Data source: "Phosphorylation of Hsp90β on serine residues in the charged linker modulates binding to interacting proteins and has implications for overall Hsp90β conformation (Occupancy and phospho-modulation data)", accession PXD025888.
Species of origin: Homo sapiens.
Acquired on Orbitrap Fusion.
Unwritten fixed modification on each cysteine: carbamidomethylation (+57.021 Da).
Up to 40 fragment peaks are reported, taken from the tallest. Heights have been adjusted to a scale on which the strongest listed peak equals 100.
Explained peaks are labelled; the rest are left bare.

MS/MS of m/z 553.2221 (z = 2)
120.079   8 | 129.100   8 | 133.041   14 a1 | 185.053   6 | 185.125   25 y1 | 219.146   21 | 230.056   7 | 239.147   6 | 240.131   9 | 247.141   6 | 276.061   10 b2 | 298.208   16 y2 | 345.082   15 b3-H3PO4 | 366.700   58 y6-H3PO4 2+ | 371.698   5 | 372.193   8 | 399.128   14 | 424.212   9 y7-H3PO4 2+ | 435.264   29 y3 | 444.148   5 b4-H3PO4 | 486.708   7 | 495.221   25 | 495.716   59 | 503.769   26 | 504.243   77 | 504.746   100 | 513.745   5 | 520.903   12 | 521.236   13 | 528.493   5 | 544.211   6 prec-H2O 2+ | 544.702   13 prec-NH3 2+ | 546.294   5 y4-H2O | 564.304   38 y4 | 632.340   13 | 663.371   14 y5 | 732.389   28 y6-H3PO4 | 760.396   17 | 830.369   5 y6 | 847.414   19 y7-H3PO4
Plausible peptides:
#1 CDS[Phospho]VEHLR[Label:13C(6)15N(4)] (very strong)
Modified residues: phosphorylation on S3 and a heavy SILAC label on R8 | Molecular formula: C34[13C]6H67N10[15N]4O18PS | Backbone bonds with an ion: 6 of 7 | Protein: SH3 domain-binding protein 5-like (SH3BP5L, Q7L8J4) | Location: 348-355 | Taxon: Homo sapiens | Neutral mass: 1104.430 Da | Residues whose order the peaks leave open: C1-D2